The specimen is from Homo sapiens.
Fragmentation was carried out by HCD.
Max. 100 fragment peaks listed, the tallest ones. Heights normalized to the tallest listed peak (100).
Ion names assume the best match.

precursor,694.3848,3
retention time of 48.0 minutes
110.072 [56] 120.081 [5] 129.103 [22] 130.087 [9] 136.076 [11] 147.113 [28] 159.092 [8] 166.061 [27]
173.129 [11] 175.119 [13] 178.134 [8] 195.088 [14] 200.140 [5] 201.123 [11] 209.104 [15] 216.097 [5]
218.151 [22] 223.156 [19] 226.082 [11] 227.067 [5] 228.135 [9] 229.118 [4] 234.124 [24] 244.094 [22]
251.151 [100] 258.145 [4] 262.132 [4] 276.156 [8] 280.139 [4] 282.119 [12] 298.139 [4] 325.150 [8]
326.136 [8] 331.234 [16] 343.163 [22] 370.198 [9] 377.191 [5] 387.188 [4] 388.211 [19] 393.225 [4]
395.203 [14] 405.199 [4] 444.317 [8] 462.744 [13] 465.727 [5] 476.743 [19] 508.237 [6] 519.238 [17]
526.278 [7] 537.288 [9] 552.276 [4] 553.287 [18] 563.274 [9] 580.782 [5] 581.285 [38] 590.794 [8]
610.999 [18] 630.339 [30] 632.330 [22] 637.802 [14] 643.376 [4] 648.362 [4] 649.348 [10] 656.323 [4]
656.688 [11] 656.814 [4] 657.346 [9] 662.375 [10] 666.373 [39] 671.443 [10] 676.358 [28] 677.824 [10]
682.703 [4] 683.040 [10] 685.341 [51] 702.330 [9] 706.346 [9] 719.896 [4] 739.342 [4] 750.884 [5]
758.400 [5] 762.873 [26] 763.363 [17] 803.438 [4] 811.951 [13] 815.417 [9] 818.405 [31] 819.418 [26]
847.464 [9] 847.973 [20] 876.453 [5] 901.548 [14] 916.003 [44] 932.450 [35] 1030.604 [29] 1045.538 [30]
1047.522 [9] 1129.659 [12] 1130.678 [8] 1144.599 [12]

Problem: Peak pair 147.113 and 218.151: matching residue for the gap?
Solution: The gap amounts to 71.038; the matching residue is alanine (A) at residue mass 71.037.

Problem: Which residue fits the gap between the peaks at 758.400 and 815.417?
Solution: A residue mass of 57.021, that of glycine (G), matches the observed gap of 57.017.

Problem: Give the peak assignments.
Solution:
y1 147.11
y2 218.15
y3 331.23
y4 444.32
y6 671.44
y8 901.55
y9 1030.60
y10 1129.66
y12++ 662.38
y13++ 719.90
y15++ 811.95
y16++ 847.46
y17++ 916.00
y17+++ 611.00
y18+++ 656.69
b2 251.15
b3 388.21
b6 643.38
b7 758.40
b8 815.42
b9++ 476.74
b10++ 526.28
b11++ 590.79
b12++ 656.32
b14++ 762.87
b15++ 819.42
y1-H2O 129.10
y1-NH3 130.09
y2-H2O 200.14
y2-NH3 201.12
y15-NH3++ 803.44
b3-H2O 370.20
a2 223.16
HAA internal 280.14
HAAL internal 393.23
Imm-H 110.07

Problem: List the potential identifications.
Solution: LHHAALN[Deamidated]GHVEMVNLLLAK 99%